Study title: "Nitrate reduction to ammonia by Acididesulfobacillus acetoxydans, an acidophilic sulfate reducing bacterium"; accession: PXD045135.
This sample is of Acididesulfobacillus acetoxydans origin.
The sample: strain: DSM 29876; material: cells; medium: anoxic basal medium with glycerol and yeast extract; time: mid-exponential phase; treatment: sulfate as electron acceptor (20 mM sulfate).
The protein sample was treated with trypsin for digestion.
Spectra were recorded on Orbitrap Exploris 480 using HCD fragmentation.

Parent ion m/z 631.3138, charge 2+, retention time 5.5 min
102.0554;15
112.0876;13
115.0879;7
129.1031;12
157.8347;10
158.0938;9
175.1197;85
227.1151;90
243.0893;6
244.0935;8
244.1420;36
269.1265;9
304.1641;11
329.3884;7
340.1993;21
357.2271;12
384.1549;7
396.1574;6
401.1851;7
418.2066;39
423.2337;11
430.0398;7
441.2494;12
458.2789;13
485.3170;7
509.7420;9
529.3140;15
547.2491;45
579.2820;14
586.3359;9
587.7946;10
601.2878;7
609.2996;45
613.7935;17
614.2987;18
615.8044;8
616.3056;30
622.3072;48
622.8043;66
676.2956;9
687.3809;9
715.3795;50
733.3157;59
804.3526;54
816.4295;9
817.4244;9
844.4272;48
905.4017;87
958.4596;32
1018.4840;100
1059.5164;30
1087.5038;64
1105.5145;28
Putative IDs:
  SRLTAGEENER	0.99
Modified residues: none
Calculated monoisotopic mass: 1260.6058 Da
Mass error: +5.7 ppm
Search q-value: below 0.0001
Stretches of unproven order: none
Interpreted peaks: 1018.48 y9; 227.12 b2-NH3; 905.40 y8; 175.12 y1; 622.80 precursor-NH3(2+); 1087.50 b10; 733.32 y6; 804.35 y7; 715.38 b7; 622.31 precursor-H2O(2+); 844.43 b8; 547.25 y4; 418.21 y3; 244.14 b2; 958.46 b9; 1059.52 a10; 340.20 b3-NH3; 529.31 b5; 102.06 E immonium; 579.28 y10-NH3(2+); 112.09 R-NH3 immonium; 458.28 b4; 441.25 b4-NH3; 357.23 b3; 304.16 y2; 587.79 y10(2+); 158.09 y1-NH3; 687.38 a7; 676.30 y5; 816.43 a8; 586.34 b6; 509.74 y9(2+); 244.09 internal-EN; 401.19 y3-NH3